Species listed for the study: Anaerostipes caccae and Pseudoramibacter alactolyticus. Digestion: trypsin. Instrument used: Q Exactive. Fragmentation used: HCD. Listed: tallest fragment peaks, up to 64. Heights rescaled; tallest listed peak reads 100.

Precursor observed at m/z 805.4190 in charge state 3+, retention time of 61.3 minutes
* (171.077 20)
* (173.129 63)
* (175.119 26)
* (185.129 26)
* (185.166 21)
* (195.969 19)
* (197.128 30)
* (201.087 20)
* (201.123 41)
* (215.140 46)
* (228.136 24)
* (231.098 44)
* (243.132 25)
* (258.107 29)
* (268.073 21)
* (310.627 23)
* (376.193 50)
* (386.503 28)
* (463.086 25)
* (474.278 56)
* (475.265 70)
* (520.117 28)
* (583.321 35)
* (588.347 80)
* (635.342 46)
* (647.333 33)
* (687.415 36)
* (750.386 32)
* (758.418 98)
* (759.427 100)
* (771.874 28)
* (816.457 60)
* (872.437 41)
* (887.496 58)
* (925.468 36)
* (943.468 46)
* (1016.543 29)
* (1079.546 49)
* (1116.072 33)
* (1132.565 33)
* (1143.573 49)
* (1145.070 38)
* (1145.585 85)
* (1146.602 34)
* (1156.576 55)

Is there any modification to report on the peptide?
No reportable modification.

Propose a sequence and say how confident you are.
DAVKEISEAVNLEEAEVIVSGGR (99%)

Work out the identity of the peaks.
1145.59,y11
588.35,y6
475.27,y5
816.46,y8
887.50,y9
1156.58,b11
376.19,y4
943.47,b9
635.34,b12^2
872.44,b8
925.47,b9-H2O
687.42,y7
1016.54,y10
175.12,y1

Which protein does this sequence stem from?
Electron transfer flavoprotein FAD-binding domain protein (etfA, B0MCQ6, Anaerostipes caccae), residues 206 to 228.

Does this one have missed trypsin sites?
Missed sites: 1, after K4.

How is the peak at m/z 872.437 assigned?
The ion at m/z 872.437 is b8, corresponding to the first 8 residues (DAVKEISE), charge 1+.